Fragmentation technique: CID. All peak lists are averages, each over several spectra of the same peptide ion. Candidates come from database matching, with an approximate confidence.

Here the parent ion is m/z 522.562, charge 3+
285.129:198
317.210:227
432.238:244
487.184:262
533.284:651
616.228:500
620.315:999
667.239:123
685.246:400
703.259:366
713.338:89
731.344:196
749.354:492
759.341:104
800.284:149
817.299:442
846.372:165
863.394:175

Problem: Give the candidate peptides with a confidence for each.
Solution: FHSDESNESTDGLK (confidence 99%)

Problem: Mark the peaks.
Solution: b2 285.13, y3 317.21, y4 432.24, b4 487.18, y5 533.28, b5 616.23, y6 620.32, b6-18 685.25, b6 703.26, y7-18 731.34, y7 749.35, b7 817.30, y8-17 846.37, y8 863.39

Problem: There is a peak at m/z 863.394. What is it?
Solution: The m/z 863.394 peak is y8, meaning the last 8 residues (NESTDGLK), charge 1+.

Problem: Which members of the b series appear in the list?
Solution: b2, b4, b5, b6 and b7.